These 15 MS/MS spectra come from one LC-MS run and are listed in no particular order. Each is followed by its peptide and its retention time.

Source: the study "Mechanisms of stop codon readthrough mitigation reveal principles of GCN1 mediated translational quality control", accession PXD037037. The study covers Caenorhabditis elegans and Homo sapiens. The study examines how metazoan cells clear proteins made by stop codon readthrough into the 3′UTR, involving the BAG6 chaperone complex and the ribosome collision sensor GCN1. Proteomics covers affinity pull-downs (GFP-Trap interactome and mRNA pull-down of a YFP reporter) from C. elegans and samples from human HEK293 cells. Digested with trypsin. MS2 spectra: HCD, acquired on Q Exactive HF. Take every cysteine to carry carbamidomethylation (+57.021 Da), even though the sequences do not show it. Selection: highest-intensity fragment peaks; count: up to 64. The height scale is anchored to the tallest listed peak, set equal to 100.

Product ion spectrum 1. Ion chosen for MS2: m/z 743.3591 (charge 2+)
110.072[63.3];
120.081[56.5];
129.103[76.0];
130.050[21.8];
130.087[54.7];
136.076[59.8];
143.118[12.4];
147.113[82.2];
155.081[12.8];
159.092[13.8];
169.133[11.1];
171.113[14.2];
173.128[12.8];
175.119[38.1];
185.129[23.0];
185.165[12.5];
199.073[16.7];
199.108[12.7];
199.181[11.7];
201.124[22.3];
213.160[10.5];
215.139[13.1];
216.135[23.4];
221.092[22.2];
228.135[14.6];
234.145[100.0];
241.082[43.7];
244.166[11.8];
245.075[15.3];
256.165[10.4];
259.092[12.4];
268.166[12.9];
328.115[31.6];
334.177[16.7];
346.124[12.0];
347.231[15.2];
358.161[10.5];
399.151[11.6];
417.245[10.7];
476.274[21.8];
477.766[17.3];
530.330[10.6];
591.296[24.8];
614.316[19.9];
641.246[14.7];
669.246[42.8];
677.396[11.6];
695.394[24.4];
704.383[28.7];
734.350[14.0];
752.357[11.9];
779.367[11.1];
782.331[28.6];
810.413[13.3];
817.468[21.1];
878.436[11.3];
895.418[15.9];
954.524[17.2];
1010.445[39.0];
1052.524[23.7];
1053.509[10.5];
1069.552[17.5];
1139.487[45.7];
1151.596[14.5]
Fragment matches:
110.07: immonium H
129.10: y1-18
130.05: b1
130.09: y1-17
147.11: y1
173.13: internal LS-28
201.12: internal LS
216.14: y2-18
234.15: y2
241.08: b2-18
245.08: internal DE
259.09: b2
328.12: b3-18
346.12: b3
347.23: y3
358.16: internal LDE
399.15: b4-18
476.27: y4
477.77: y8^2+
591.30: y5
614.32: y11^2+
669.25: b6
704.38: y6
734.35: prec-18^2+
782.33: b7
817.47: y7
895.42: b8
954.52: y8
1010.45: b9
1052.52: y9-17
1069.55: y9
1139.49: b10
Best match: [+42.0106]-SESADHLLDELSK
Conf.: 0.99
Eluted at 127.6 min

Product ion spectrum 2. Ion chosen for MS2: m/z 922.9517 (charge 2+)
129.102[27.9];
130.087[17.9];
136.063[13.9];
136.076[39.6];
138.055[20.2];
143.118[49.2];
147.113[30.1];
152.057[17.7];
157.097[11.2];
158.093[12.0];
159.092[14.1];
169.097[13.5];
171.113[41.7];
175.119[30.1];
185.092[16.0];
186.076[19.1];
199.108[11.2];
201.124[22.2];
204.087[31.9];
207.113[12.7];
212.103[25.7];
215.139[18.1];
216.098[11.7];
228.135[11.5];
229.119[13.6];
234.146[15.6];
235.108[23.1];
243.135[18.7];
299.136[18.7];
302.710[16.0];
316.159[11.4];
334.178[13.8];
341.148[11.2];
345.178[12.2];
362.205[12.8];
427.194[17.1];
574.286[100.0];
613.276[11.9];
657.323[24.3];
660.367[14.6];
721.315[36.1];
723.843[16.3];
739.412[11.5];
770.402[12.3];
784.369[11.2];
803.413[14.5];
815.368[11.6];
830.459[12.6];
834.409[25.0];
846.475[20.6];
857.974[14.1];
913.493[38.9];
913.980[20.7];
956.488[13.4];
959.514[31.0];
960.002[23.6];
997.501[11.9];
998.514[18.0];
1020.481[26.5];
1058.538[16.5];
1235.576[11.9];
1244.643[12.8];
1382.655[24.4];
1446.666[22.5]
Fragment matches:
129.10: y1-18
130.09: y1-17
143.12: a2
147.11: y1
159.09: immonium W
171.11: b2
234.15: y2
299.14: internal PNS
341.15: internal PDQ
345.18: y3-17
362.21: y3
427.19: internal PNSQ
574.29: y5
613.28: internal PNSQW
657.32: y6-64
721.32: y6
723.84: y12^2+
770.40: y7-64
834.41: y7
956.49: y8-64
1020.48: y8
1235.58: y10
1446.67: y12
Best match: GLLDPNSQWIM[+15.9949]PDQSK
Conf.: 0.99
Eluted at 124.7 min

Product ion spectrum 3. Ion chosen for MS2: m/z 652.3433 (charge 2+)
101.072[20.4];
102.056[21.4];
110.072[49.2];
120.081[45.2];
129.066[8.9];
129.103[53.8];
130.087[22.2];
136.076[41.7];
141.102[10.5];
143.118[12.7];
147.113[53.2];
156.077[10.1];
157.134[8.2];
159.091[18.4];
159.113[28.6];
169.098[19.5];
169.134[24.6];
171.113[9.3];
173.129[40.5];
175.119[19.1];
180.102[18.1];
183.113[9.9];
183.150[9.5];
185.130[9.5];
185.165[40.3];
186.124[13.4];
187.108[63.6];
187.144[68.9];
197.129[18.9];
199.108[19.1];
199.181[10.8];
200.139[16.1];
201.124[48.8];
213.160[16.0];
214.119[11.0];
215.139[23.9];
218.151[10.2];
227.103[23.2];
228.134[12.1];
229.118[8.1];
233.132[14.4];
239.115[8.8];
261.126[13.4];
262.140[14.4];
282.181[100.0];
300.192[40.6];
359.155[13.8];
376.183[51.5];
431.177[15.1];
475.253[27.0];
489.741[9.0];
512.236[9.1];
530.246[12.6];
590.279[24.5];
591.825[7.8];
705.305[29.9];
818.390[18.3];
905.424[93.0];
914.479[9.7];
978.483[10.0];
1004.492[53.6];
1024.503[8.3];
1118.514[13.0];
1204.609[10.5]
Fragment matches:
129.10: y1-18
130.09: y1-17
147.11: y1
159.11: a2
169.10: b2-18
173.13: internal SI-28
183.11: internal SI-18
185.17: internal IV-28
186.12: internal VN-28
187.11: b2
201.12: internal SI
213.16: internal IV
214.12: internal VN
229.12: internal LD
262.14: y2
282.18: b3-18
300.19: b3
359.16: y3-17
376.18: y3
431.18: internal SLDD
475.25: y4
590.28: y5
705.31: y6
818.39: y7
905.42: y8
1004.49: y9
1204.61: y11
Best match: VSIVSLDDVNDK
Conf.: 0.99
Eluted at 98.2 min

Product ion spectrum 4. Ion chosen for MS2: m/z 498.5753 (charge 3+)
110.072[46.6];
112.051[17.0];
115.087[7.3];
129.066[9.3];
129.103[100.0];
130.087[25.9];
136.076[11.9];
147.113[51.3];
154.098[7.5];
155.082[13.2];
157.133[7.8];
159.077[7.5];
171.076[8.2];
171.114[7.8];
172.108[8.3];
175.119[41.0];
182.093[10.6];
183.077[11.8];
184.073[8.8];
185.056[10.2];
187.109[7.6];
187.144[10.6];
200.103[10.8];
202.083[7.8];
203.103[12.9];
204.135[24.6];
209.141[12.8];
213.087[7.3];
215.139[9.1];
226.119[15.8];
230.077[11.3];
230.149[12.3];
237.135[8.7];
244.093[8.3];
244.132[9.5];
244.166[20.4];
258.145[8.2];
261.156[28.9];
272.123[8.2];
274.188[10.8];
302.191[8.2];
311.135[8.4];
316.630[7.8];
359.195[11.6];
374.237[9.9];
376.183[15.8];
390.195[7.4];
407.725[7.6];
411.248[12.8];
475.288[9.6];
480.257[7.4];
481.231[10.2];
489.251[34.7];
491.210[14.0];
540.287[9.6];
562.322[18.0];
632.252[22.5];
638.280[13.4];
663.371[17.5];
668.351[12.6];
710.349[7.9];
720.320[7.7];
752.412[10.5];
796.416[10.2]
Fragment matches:
129.10: y1-18
130.09: y1-17
147.11: y1
230.15: b2
244.09: internal GDA
244.13: y2-17
261.16: y2
316.63: b6^2+
374.24: y3
475.29: y4
489.25: y9^2+
562.32: y5
632.25: b6
663.37: y6
Best match: TKDDGDAQTSTLNK
Conf.: 0.99
Eluted at 15.1 min

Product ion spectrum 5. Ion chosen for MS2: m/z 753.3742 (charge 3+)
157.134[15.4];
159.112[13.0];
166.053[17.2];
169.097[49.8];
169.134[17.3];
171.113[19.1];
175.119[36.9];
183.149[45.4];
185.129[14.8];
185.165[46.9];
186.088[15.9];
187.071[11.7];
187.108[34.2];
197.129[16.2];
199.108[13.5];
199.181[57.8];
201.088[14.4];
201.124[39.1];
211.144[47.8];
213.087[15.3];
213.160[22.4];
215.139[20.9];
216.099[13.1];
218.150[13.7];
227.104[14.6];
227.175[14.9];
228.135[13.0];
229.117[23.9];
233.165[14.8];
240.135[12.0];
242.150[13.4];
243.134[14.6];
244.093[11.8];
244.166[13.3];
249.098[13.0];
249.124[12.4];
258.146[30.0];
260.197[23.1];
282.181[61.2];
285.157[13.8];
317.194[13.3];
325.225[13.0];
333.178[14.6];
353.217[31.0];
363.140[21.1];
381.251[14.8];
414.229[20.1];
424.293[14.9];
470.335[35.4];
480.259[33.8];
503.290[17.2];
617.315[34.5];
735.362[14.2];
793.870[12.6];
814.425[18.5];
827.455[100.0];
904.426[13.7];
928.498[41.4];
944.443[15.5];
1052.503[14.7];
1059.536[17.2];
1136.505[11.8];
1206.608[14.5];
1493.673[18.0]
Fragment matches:
169.10: b2
175.12: y1
282.18: b3
285.16: internal AVN
317.19: y3
325.23: a4
353.22: b4
381.25: internal PLAV
414.23: y7^2+
480.26: y4
617.32: y5
827.46: y7
928.50: y8
944.44: y17-18^2+
1052.50: b11
1059.54: y9
1206.61: y10
1493.67: y13
Best match: APLAVNAQDGDFMTPLHYAAR
Conf.: 0.99
Eluted at 130.5 min

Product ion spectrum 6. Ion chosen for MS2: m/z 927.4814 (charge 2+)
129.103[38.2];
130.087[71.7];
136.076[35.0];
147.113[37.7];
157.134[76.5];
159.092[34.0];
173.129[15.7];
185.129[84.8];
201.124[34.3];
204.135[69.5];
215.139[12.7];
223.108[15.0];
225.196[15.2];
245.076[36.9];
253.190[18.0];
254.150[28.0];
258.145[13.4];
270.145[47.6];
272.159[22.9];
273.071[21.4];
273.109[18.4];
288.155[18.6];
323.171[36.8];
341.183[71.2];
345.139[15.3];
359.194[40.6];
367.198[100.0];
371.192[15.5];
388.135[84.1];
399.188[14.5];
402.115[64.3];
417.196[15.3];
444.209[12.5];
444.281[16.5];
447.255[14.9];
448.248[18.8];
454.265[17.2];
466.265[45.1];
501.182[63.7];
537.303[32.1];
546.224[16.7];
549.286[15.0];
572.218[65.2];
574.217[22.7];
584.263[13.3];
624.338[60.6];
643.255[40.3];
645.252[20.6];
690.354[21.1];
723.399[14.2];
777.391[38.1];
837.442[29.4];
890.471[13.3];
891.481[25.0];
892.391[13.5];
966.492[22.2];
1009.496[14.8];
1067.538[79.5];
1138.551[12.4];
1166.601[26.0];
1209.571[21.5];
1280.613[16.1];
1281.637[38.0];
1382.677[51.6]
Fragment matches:
129.10: y1-18
130.09: y1-17
136.08: immonium Y
147.11: y1
157.13: a2
173.13: internal LS-28
185.13: b2
201.12: internal LS
204.14: y2
215.14: internal LT
254.15: b3-18
258.15: internal VSA
270.15: internal LSS-18
272.16: b3
288.16: internal LSS
341.18: b4-18
345.14: internal TEN
359.19: b4
367.20: y3
417.20: internal SLTD
444.21: internal VTEN
454.27: b5-18
466.27: y4
537.30: y5
624.34: y6
723.40: y7
837.44: y8
966.49: y9
1067.54: y10
1166.60: y11
1281.64: y12
1382.68: y13
Best match: ALSSLTDVTENVSAVYGK
Conf.: 0.99
Eluted at 133.1 min

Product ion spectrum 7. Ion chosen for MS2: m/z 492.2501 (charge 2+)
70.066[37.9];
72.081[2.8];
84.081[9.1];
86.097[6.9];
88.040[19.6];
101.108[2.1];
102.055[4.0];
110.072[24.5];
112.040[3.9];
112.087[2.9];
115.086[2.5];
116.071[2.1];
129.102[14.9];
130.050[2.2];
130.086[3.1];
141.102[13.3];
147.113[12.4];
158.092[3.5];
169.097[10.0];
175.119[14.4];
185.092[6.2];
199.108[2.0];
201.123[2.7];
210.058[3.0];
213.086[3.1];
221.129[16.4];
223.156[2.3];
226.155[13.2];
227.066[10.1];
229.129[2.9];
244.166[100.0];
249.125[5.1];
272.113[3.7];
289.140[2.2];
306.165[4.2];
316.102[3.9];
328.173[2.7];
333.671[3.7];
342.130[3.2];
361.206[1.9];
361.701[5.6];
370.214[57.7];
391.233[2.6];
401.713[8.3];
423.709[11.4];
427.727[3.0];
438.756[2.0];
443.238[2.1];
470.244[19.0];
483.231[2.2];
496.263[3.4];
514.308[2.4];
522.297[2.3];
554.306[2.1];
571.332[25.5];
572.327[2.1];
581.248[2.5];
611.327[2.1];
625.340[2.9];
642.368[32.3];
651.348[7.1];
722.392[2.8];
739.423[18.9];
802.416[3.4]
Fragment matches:
70.07: immonium P
84.08: immonium K-17
88.04: immonium D
101.11: immonium K
102.06: a1
112.09: immonium R-17
129.10: y1-18
130.05: b1
130.09: y1-17
141.10: internal PA-28
147.11: y1
169.10: internal PA
185.09: internal DP-28
213.09: internal DP
226.16: y2-18
227.07: b2-18
244.17: y2
328.17: internal GNR
342.13: b3
361.70: y7-17^2+
370.21: y7^2+
427.73: y8^2+
496.26: internal PAGNR
514.31: y4
554.31: y5-17
571.33: y5
625.34: y6-17
642.37: y6
722.39: y7-17
739.42: y7
Best match: [+42.0106]-SDPAGNRPK
Conf.: 0.99
Eluted at 15.1 min

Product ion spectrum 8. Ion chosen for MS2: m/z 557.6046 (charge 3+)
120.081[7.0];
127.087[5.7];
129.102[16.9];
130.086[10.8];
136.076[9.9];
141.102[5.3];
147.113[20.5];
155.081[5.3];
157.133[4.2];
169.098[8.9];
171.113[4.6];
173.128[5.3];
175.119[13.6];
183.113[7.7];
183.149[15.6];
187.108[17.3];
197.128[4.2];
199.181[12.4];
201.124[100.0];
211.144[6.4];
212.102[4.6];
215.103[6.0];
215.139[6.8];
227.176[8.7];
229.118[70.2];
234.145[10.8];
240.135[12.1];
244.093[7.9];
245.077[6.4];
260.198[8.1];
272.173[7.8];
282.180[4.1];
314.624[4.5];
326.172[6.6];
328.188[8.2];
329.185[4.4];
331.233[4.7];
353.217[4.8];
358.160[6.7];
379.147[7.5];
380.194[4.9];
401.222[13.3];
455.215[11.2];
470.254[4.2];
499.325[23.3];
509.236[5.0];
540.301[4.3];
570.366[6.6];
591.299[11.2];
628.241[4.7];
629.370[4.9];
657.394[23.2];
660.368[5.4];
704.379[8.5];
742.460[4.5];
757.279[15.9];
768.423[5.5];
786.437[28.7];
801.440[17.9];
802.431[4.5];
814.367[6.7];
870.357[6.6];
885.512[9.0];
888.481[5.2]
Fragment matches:
129.10: y1-18
130.09: y1-17
147.11: y1
183.11: b2-64
234.15: y2
314.62: b5^2+
379.15: b6^2+
401.22: y7^2+
591.30: y5
628.24: b5
704.38: y6
757.28: b6
801.44: y7
Best match: VM[+15.9949]EHDELPIDEISK
Conf.: 0.99
Eluted at 86.7 min

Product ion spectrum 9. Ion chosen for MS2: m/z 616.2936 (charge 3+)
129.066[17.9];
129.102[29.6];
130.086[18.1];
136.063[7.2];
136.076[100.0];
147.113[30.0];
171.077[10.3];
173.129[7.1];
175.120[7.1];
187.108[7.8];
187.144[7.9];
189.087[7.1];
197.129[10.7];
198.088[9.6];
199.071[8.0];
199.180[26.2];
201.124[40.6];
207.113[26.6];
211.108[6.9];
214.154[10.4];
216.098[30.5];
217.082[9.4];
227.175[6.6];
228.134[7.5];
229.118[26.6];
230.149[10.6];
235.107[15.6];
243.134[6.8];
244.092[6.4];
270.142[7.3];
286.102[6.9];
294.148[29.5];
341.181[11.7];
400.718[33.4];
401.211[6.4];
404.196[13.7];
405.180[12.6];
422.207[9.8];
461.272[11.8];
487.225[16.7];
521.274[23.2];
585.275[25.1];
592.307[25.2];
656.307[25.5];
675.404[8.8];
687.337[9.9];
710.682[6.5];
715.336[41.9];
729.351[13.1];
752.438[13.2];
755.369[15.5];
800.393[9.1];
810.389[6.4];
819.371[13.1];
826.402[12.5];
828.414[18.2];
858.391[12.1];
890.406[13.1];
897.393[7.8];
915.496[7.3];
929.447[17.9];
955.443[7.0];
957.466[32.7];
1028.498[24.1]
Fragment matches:
129.10: y1-18
130.09: y1-17
136.08: immonium Y
147.11: y1
189.09: internal ES-28
199.07: internal ES-18
201.12: a2
207.11: internal AY-28
211.11: b2-18
216.10: internal NE-28
217.08: internal ES
229.12: b2
230.15: y2-64
235.11: internal AY
243.13: internal EL
244.09: internal NE
294.15: y2
404.20: y3-18
405.18: y3-17
422.21: y3
487.23: internal ESRN
521.27: y4-64
585.28: y4
592.31: y5-64
656.31: y5
687.34: a6
715.34: b6
755.37: y6-64
819.37: y6
828.41: b7
890.41: y7
957.47: b8
1028.50: b9
Best match: VESRNELEAYAYQM[+15.9949]K
Conf.: 0.99
Eluted at 66.9 min

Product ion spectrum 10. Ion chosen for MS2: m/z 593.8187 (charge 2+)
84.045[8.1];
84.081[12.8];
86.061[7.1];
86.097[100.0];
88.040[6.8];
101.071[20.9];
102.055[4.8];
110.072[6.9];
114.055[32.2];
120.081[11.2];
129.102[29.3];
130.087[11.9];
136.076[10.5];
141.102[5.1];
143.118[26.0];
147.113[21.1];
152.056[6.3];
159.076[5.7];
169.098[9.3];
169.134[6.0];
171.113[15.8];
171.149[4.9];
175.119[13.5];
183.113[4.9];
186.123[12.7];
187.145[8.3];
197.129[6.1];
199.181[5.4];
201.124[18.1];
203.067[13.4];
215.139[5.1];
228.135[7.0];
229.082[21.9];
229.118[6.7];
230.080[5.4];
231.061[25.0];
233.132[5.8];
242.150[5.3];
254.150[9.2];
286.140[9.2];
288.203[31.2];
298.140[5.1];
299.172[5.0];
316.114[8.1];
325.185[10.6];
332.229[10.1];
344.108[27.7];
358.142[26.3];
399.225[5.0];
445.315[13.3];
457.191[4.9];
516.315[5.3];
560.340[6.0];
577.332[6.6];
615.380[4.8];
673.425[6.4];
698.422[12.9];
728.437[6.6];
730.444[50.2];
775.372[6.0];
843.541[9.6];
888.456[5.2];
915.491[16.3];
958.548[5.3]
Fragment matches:
84.08: immonium K-17
86.06: a1
86.10: immonium L/I
88.04: immonium D
114.06: b1
129.10: y1-18
130.09: y1-17
143.12: internal LG-28
147.11: y1
171.11: internal LG
186.12: internal GK
201.12: internal DL-28
203.07: internal DD-28
229.08: b2
229.12: internal DL
231.06: internal DD
286.14: internal DLG
316.11: a3
332.23: y3
344.11: b3
399.23: internal DLGL
445.32: y4
457.19: b4
560.34: y5
673.43: y6
730.44: y7
958.55: y9
Best match: [+42.0106]-ADDLGLDLGKK
Conf.: 0.99
Eluted at 102.8 min

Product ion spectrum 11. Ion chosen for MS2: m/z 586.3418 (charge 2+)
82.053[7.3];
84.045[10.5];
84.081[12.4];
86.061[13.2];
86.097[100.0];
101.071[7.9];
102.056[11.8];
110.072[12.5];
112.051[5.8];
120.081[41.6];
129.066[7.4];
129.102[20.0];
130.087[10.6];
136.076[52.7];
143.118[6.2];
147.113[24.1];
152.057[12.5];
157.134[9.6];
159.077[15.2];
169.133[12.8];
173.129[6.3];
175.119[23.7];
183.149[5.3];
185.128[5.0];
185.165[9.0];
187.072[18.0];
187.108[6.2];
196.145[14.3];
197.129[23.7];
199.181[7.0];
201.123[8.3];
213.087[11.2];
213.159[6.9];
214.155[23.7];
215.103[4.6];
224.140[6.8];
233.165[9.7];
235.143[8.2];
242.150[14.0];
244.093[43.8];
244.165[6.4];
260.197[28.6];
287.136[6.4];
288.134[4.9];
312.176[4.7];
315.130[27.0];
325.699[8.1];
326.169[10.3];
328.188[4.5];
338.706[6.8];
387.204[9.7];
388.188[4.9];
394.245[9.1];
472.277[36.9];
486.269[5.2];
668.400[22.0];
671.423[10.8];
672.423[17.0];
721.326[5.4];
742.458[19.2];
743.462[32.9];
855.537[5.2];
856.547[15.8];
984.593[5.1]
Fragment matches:
84.05: immonium Q-17
84.08: immonium K-17
86.10: immonium L/I
101.07: a1
129.10: y1-18
130.09: y1-17
136.08: immonium Y
147.11: y1
214.16: a2
224.14: b2-18
242.15: b2
260.20: y2
325.70: y6-18^2+
326.17: internal PDI
387.20: b3-18
388.19: b3-17
472.28: y4
486.27: b4-18
668.40: y6
Best match: QIYVPVPDIK
Conf.: 0.99
Eluted at 124.1 min

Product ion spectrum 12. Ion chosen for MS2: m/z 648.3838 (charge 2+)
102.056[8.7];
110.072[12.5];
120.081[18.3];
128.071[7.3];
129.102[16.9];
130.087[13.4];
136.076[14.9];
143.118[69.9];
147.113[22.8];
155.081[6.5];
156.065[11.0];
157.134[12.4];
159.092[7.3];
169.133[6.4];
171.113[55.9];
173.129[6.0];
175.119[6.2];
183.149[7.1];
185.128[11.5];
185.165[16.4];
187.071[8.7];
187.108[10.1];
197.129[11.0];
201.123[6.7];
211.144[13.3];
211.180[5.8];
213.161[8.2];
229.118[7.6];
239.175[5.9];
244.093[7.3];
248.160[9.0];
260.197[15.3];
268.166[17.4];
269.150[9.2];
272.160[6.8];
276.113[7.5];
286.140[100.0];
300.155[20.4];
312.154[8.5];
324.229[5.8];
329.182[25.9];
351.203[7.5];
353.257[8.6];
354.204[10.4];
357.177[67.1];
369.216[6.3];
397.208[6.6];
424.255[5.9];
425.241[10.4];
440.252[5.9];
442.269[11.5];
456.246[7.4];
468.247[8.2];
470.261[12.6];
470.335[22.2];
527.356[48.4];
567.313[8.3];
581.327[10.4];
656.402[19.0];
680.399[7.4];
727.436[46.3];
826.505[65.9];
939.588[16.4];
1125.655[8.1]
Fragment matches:
102.06: immonium E
129.10: y1-18
130.09: y1-17
143.12: a2
147.11: y1
155.08: internal GP
157.13: internal AI-28
171.11: b2
183.15: internal PL-28
185.13: internal AI
185.17: internal IV-28
187.07: internal DA
201.12: internal LD-28
211.14: internal PL
213.16: internal IV
229.12: internal LD
260.20: y2
268.17: internal GPL
286.14: b3
300.16: internal LDA
324.23: internal PLI
329.18: a4
357.18: b4
397.21: internal EGPL
442.27: a5
470.26: b5
470.34: y4
527.36: y5
656.40: y6
727.44: y7
826.51: y8
939.59: y9
1125.66: y11
Best match: GLDAIVAEGPLIK
Conf.: 0.99
Eluted at 135.6 min

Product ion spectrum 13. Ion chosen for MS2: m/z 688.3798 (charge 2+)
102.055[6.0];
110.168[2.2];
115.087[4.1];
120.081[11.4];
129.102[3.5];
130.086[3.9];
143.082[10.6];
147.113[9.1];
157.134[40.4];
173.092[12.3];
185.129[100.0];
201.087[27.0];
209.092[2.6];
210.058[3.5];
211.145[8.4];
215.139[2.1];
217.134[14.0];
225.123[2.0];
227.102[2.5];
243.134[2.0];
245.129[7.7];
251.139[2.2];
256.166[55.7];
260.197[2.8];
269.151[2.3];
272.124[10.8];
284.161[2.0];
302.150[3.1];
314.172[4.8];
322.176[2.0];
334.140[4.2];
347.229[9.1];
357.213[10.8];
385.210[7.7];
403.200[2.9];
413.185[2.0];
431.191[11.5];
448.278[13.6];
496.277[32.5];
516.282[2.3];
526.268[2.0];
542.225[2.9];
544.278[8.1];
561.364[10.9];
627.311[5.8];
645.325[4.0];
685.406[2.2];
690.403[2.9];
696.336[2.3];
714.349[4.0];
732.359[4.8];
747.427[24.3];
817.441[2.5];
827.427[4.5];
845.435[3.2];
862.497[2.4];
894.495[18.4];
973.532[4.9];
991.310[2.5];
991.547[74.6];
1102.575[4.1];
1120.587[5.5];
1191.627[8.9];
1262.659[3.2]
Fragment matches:
102.06: immonium E
115.09: internal AA-28
120.08: immonium F
129.10: y1-18
130.09: y1-17
143.08: internal AA
147.11: y1
157.13: a2
173.09: internal AE-28
185.13: b2
201.09: internal AE
209.09: internal EP-18
215.14: internal LT
217.13: internal PF-28
225.12: internal EL-18
227.10: internal EP
243.13: internal EL
245.13: internal PF
256.17: b3
260.20: y2
272.12: internal AAE
302.15: internal PFG
334.14: internal FGE
347.23: y3
357.21: a4
385.21: b4
431.19: internal EPFG
448.28: y4
496.28: y9^2+
544.28: internal PFGEL
561.36: y5
645.33: internal PFGELT
690.40: y6
747.43: y7
894.50: y8
973.53: y9-18
991.55: y9
1102.58: y10-18
1120.59: y10
1191.63: y11
1262.66: y12
Best match: LAAEPFGELTSLK
Conf.: 0.99
Eluted at 133.5 min

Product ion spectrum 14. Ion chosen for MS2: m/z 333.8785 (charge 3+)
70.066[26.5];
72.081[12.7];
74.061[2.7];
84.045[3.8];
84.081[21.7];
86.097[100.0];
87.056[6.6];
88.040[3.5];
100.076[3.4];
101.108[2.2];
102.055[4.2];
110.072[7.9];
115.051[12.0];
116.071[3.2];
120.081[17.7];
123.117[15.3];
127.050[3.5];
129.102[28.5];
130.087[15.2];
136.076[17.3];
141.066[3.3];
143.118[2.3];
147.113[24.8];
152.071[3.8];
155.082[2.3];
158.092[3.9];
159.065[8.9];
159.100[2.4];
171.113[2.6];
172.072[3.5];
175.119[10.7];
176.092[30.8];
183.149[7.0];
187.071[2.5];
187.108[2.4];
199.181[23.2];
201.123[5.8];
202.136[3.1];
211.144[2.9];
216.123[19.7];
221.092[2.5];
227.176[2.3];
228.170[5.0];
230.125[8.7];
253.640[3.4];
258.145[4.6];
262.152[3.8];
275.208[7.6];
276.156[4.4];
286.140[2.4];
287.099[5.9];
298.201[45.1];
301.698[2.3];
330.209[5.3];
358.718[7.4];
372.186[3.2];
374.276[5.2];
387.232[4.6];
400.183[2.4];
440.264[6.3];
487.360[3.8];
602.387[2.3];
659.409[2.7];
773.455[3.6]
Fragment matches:
72.08: immonium V
74.06: y1^2+
84.08: immonium K-17
86.10: immonium L/I
88.04: immonium D
101.11: immonium K
129.10: y1-18
130.09: y1-17
147.11: y1
172.07: internal GGG
199.18: a2
227.18: b2
275.21: y2
286.14: internal GDI
287.10: internal GGGD
301.70: y5^2+
330.21: y6^2+
358.72: y7^2+
374.28: y3
387.23: y8^2+
487.36: y4
602.39: y5
659.41: y6
773.46: y8
Best match: LIGGGDIVKK
Conf.: 0.99
Eluted at 44.7 min

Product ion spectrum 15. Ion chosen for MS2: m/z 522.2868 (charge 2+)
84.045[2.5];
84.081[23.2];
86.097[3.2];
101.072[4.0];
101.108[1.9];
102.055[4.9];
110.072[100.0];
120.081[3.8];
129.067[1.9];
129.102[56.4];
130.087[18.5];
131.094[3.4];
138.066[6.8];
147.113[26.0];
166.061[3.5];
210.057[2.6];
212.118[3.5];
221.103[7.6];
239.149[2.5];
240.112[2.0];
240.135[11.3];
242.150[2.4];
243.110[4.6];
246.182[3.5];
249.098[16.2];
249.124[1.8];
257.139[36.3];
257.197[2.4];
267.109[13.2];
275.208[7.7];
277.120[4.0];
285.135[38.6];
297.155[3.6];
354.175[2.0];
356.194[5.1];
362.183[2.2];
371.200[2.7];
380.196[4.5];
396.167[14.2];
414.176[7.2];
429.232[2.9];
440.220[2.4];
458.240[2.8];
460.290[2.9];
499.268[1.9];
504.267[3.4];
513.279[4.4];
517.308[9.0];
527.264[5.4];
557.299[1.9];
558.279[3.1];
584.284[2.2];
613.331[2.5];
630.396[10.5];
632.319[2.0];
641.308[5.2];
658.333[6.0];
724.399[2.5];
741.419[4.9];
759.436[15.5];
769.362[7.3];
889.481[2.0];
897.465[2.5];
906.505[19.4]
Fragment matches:
84.05: immonium E-18
84.08: immonium K-17
86.10: immonium L/I
101.07: immonium Q
101.11: immonium K
102.06: immonium E
110.07: immonium H
120.08: immonium F
129.10: y1-18
130.09: y1-17
147.11: y1
243.11: internal GGQ
249.12: internal FE-28
257.14: a2
257.20: y2-18
275.21: y2
277.12: internal FE
285.14: b2
356.19: internal LGGQ
396.17: b3-18
414.18: b3
440.22: b8-18^2+
460.29: y4
499.27: a4
513.28: prec-18^2+
517.31: y5
527.26: b4
584.28: b5
630.40: y6
641.31: b6
741.42: y7-18
759.44: y7
769.36: b7
889.48: y8-17
897.47: b8
906.51: y8
Best match: HFELGGQKK
Conf.: 0.99
Eluted at 17.3 min